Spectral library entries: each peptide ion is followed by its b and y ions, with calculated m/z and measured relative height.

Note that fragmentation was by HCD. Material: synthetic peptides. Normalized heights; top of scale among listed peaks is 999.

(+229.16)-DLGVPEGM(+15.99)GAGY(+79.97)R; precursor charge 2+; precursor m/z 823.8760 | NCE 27
175.119, 90 (y1)
345.197, 360 (b1)
418.149, 10 (y2)
458.281, 190 (b2)
475.170, 40 (y3)
515.303, 180 (b3)
546.207, 20 (y4)
603.229, 70 (y5)
614.371, 999 (b4)
750.264, 10 (y6)
807.286, 260 (y7)
840.466, 270 (b6)
897.488, 20 (b7)
1033.381, 509 (y9)
1044.523, 30 (b8)
1132.449, 20 (y10)
1172.582, 20 (b10)
1189.471, 70 (y11)
1302.555, 100 (y12)
1472.633, 20 (b12)

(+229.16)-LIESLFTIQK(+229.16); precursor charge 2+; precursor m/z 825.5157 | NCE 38
343.254, 999 (b1)
376.276, 509 (y1)
456.338, 380 (b2)
504.334, 450 (y2)
585.381, 320 (b3)
617.418, 170 (y3)
654.392, 40 (y9(2+))
672.413, 250 (b4)
718.466, 180 (y4)
785.497, 200 (b5)
865.534, 160 (y5)
932.565, 140 (b6)
978.619, 60 (y6)
1033.613, 110 (b7)
1065.651, 100 (y7)
1146.697, 30 (b8)
1194.693, 90 (y8)
1274.756, 30 (b9)
1307.777, 60 (y9)

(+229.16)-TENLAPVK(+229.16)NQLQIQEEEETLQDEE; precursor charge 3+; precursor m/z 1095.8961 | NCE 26
148.060, 86 (y1)
277.103, 52 (y2)
392.130, 121 (y3)
520.189, 413 (y4)
633.273, 138 (y5)
656.405, 276 (b8(2+))
687.387, 138 (b4)
713.427, 138 (b9(2+))
734.320, 103 (y6)
758.425, 413 (b5)
777.456, 190 (b10(2+))
833.998, 551 (b11(2+))
898.028, 844 (b12(2+))
954.570, 999 (b13(2+))
1018.599, 517 (b14(2+))
1083.120, 293 (b15(2+))
1147.641, 379 (b16(2+))
1212.163, 207 (b17(2+))
1264.632, 69 (y19(2+))
1276.684, 448 (b18(2+))
1327.208, 396 (b19(2+))
1447.779, 121 (b21(2+))

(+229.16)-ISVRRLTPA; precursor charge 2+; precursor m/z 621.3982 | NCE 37
187.108, 999 (y2)
288.155, 160 (y3)
343.254, 500 (b1)
421.282, 569 (b5(2+))
430.286, 190 (b2)
450.275, 140 (y8(2+))
477.824, 100 (b6(2+))
528.348, 300 (b7(2+))
529.355, 220 (b3)
557.341, 310 (y5)
576.874, 440 (b8(2+))
685.456, 150 (b4)
713.442, 40 (y6)
812.510, 60 (y7)
899.542, 250 (y8)

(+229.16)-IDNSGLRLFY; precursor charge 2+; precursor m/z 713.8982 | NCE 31
182.081, 90 (y1)
329.150, 160 (y2)
343.254, 300 (b1)
458.281, 709 (b2)
493.285, 599 (b7(2+))
549.827, 180 (b8(2+))
572.324, 120 (b3)
623.361, 430 (b9(2+))
659.356, 90 (b4)
716.378, 390 (b5)
768.440, 80 (y6)
829.462, 210 (b6)
855.472, 100 (y7)
969.515, 999 (y8)
1084.542, 400 (y9)

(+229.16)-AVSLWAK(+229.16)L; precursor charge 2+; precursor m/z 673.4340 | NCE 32
301.207, 569 (b1)
400.276, 539 (b2)
487.308, 310 (b3)
489.360, 539 (y2)
560.397, 380 (y3)
600.392, 490 (b4)
607.887, 999 (b7(2+))
746.476, 470 (y4)
786.471, 240 (b5)
857.508, 260 (b6)
859.560, 250 (y5)
946.592, 609 (y6)
1045.661, 310 (y7)

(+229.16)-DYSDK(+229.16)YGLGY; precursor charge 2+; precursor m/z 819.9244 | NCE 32
182.081, 30 (y1)
239.103, 40 (y2)
345.197, 460 (b1)
352.187, 10 (y3)
409.208, 10 (y4)
508.260, 150 (b2)
534.292, 240 (b5(2+))
595.292, 100 (b3)
615.824, 340 (b6(2+))
644.335, 769 (b7(2+))
700.877, 659 (b8(2+))
710.319, 999 (b4)
729.387, 470 (b9(2+))
929.529, 649 (y6)
1044.556, 90 (y7)
1067.577, 30 (b5)
1131.588, 190 (y8)
1230.641, 20 (b6)
1287.662, 20 (b7)
1294.652, 230 (y9)

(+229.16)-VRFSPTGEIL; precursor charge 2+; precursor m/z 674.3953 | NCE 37
132.102, 40 (y1)
245.186, 90 (y2)
329.239, 10 (b1)
459.274, 40 (b6(2+))
485.340, 20 (b2)
487.785, 80 (b7(2+))
552.306, 999 (b8(2+))
608.848, 170 (b9(2+))
629.350, 10 (y6)
719.440, 20 (b4)
974.562, 30 (b7)
1103.605, 180 (b8)

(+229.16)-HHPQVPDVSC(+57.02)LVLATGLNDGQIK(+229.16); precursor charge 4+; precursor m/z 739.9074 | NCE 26
365.203, 40 (b4(2+))
367.229, 20 (b1)
376.276, 679 (y1)
414.738, 130 (b5(2+))
452.258, 50 (y6(2+))
462.898, 10 (b10(3+))
489.360, 440 (y2)
500.592, 150 (b11(3+))
504.288, 110 (b2)
508.801, 40 (y7(2+))
520.777, 50 (b7(2+))
533.615, 360 (b12(3+))
537.311, 40 (y8(2+))
570.312, 110 (b8(2+))
571.310, 250 (b13(3+))
587.835, 70 (y9(2+))
594.989, 150 (b14(3+))
601.341, 20 (b3)
613.828, 40 (b9(2+))
617.418, 80 (y3)
628.672, 70 (b15(3+))
647.679, 20 (b16(3+))
674.440, 310 (y4)
693.843, 260 (b10(2+))
723.388, 20 (b18(3+))
729.399, 50 (b4)
750.385, 729 (b11(2+))
761.730, 30 (b19(3+))
780.737, 30 (b20(3+))
789.467, 250 (y5)
799.919, 999 (b12(2+))
823.423, 60 (b21(3+))
828.468, 90 (b5)
856.461, 380 (b13(2+))
861.118, 30 (b22(3+))
891.980, 290 (b14(2+))
903.510, 390 (y6)
942.504, 80 (b15(2+))
971.014, 110 (b16(2+))
1016.594, 90 (y7)
1027.556, 40 (b17(2+))
1073.615, 190 (y8)
1084.578, 30 (b18(2+))
1139.616, 20 (b8)
1170.602, 20 (b20(2+))
1174.663, 140 (y9)
1226.648, 20 (b9)
1234.631, 50 (b21(2+))
1245.700, 50 (y10)
1358.784, 20 (y11)

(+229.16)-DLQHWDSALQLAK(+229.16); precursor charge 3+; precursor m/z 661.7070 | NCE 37
345.197, 140 (b1)
362.203, 490 (b4(2+))
376.276, 569 (y1)
447.313, 969 (y2)
455.243, 240 (b5(2+))
458.281, 190 (b2)
512.756, 849 (b6(2+))
556.272, 599 (b7(2+))
560.397, 759 (y3)
586.340, 999 (b3)
591.791, 370 (b8(2+))
648.333, 110 (b9(2+))
688.456, 529 (y4)
699.391, 20 (y10(2+))
712.362, 60 (b10(2+))
723.399, 599 (b4)
801.540, 260 (y5)
872.577, 80 (y6)
909.478, 30 (b5)
959.609, 120 (y7)
1024.505, 50 (b6)
1074.636, 100 (y8)
1111.537, 30 (b7)
1182.574, 40 (b8)
1260.715, 20 (y9)
1295.658, 20 (b9)

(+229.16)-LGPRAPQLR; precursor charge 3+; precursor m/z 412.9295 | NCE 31
175.119, 669 (y1)
257.161, 430 (y4(2+))
288.203, 90 (y2)
292.679, 50 (y5(2+))
327.218, 589 (b4(2+))
343.254, 240 (b1)
362.737, 330 (b5(2+))
400.276, 679 (b2)
411.263, 60 (b6(2+))
416.262, 150 (y3)
419.256, 60 (y7(2+))
447.767, 250 (y8(2+))
475.293, 949 (b7(2+))
513.314, 999 (y4)
531.835, 380 (b8(2+))
584.352, 500 (y5)
949.578, 70 (b7)

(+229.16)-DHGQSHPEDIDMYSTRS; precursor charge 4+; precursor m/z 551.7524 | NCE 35
106.050, 60 (y1)
241.632, 30 (b2(2+))
262.151, 20 (y2)
270.142, 20 (b3(2+))
307.151, 30 (y5(2+))
345.197, 210 (b1)
363.199, 180 (y3)
372.671, 10 (y6(2+))
373.179, 70 (b8(3+))
377.688, 20 (b5(2+))
411.521, 300 (b9(3+))
446.217, 170 (b6(2+))
450.231, 849 (y4)
482.256, 40 (b2)
487.558, 110 (b11(3+))
494.744, 20 (b7(2+))
559.265, 110 (b8(2+))
613.294, 609 (y5)
616.778, 529 (b9(2+))
667.336, 70 (b4)
673.320, 120 (b10(2+))
730.834, 999 (b11(2+))
744.334, 200 (y6)
754.368, 90 (b5)
796.354, 70 (b12(2+))
859.361, 80 (y7)
891.427, 220 (b6)
1087.472, 20 (y9)

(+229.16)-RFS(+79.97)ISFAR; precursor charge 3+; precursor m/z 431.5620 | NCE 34
175.119, 440 (y1)
193.639, 430 (b1(2+))
197.116, 30 (y3(2+))
240.632, 30 (y4(2+))
246.156, 160 (y2)
267.173, 120 (b2(2+))
350.673, 50 (b3(2+))
386.271, 70 (b1)
393.224, 829 (y3)
450.731, 20 (b5(2+))
480.257, 999 (y4)
524.265, 20 (b6(2+))
533.340, 110 (b2)
593.341, 270 (y5)